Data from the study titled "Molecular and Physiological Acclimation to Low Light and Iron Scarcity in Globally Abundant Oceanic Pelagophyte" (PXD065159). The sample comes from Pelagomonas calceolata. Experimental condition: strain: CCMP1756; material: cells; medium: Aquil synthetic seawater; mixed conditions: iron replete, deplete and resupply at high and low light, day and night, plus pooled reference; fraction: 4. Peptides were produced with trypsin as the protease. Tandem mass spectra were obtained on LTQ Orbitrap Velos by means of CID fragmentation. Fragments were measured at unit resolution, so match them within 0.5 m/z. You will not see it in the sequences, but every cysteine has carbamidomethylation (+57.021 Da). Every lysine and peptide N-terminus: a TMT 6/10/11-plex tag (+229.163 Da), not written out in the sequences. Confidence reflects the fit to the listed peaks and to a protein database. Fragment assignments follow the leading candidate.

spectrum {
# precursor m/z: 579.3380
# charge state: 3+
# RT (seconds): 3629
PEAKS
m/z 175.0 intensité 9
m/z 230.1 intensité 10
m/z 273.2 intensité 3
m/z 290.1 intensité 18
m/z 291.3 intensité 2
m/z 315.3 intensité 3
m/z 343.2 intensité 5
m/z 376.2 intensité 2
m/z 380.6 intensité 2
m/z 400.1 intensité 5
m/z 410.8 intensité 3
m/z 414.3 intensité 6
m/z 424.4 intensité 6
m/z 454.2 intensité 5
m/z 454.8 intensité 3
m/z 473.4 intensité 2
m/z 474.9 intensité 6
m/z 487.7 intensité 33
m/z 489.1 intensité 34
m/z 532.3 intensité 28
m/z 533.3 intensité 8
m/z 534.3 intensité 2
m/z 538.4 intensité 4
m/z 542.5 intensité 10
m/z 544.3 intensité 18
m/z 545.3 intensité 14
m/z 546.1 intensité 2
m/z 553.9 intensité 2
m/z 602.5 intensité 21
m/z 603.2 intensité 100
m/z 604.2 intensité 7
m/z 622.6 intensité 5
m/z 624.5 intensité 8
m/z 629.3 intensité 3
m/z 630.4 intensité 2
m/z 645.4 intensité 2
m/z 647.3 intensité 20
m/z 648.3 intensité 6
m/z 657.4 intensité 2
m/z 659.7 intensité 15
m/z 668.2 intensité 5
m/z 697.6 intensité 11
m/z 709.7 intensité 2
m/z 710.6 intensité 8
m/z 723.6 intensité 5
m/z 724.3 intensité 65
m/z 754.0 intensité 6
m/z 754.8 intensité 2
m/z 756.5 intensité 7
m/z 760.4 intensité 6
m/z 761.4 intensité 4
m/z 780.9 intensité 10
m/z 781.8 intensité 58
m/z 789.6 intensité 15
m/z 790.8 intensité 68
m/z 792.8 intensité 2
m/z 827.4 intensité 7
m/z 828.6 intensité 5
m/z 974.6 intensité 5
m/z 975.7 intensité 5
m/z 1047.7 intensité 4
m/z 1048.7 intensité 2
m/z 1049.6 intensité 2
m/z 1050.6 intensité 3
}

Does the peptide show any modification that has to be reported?
No, none.

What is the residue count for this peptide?
A total of 10 residues.

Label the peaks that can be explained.
y1 +R 175.0
y2 +D 290.1
y4 +IE 532.3
y5 +D 647.3
y6 +L 760.4
y6++ 380.6
y9++ +FKE 697.6
b1 +L 343.2
b4++ +FKE 489.1
b6++ +LD 603.2
b7++ +I 659.7
b8++ +E 724.3
b9++ +D 781.8
y4 isotope 533.3
y5 isotope 648.3
y6 isotope 761.4

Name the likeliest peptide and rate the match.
{"LFKELDIEDR": "99%"}

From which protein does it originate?
Amine oxidase (PECAL_3P16910, A0A8J2WXS0), residues 177 to 186 (not unique: other genes encoding it, 1).

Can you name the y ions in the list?
y1, y2, y4, y5, y6 and y9.

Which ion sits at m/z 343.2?
m/z 343.2, ion b1, the first residue (L), charge 1+.

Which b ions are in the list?
b1, b4, b6, b7, b8 and b9.